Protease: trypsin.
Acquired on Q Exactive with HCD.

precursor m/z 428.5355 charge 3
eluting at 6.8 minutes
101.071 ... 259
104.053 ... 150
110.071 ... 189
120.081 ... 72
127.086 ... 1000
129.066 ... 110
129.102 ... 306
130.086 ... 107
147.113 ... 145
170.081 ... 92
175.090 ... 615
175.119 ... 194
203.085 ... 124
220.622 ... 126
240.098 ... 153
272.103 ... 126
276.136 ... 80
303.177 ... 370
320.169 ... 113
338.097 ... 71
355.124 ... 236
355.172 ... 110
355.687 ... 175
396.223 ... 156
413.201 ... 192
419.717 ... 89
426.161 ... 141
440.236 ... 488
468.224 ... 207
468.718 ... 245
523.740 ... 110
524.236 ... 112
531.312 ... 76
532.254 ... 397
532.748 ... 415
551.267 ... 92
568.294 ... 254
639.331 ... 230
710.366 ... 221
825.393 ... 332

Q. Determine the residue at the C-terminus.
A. Arginine [R].

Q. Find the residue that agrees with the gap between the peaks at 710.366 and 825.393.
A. Delta = 115.027; match: aspartate (D) (residue mass 115.027).

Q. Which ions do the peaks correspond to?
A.
m/z 175.119: y1 +R
m/z 303.177: y3 +GA
m/z 440.236: y4 +H
m/z 220.622: y4++
m/z 568.294: y5 +Q
m/z 639.331: y6 +A
m/z 320.169: y6++
m/z 710.366: y7 +A
m/z 355.687: y7++
m/z 825.393: y8 +D
m/z 413.201: y8++
m/z 203.085: b2 +AM
m/z 551.267: y5-NH3
m/z 276.136: y5-NH3++
m/z 468.224: y9-H2O++
m/z 468.718: y9-NH3++
m/z 532.254: y10-H2O++
m/z 532.748: y10-NH3++
m/z 175.090: a2
m/z 129.066: int. GA
m/z 101.071: imm Q
m/z 104.053: imm M
m/z 110.071: imm H

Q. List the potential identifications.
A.
#1 AMQQDAAQHGAR, near certain

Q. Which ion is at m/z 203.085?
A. m/z 203.085 corresponds to b2, i.e. the first 2 residues (AM), charge 1+.